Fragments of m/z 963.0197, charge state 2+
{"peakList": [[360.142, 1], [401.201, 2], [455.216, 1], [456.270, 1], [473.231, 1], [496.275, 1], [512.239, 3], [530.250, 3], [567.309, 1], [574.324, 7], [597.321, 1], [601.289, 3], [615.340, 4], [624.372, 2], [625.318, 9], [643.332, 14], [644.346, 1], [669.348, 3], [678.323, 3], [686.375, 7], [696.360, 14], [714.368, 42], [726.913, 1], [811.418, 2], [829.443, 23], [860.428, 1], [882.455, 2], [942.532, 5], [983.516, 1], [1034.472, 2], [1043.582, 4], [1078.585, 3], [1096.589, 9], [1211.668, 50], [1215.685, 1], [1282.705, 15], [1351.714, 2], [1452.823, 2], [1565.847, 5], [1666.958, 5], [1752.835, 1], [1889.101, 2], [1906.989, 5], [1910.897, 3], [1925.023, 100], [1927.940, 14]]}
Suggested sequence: EETLGLAPATLPSAPVSGSK, probability 99%
Error: +4.9 ppm
Annotation:
  360.142 b3
  455.216 b4-H2O
  473.231 b4
  512.239 b5-H2O
  530.250 b5
  574.324 y6
  597.321 y13-H2O^2+
  615.340 a6
  625.318 b6-H2O
  643.332 b6
  686.375 a7
  696.360 b7-H2O
  714.368 b7
  726.913 y16^2+
  811.418 b8
  829.443 y9
  882.455 b9
  942.532 y10
  983.516 b10
  1043.582 y11
  1078.585 b11-H2O
  1096.589 b11
  1211.668 y13
  1282.705 y14
  1351.714 b14
  1452.823 y16
  1666.958 y18
  1925.023 precursor

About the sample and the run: Species sampled: Phytophthora nicotianae. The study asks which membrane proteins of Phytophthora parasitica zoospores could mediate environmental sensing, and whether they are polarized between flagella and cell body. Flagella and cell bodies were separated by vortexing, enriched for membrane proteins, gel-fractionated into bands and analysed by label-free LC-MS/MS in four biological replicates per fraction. The sample: material: zoospore flagella membrane fraction; time: zoospore stage; medium: V8 liquid medium, then 2% water agar for 7 days, zoospores released in water; extract: membrane-enriched (Mem-PER), SDS-PAGE gel band in-gel tryptic digest. Protein cleavage by trypsin. Mass spectrometer: timsTOF Pro.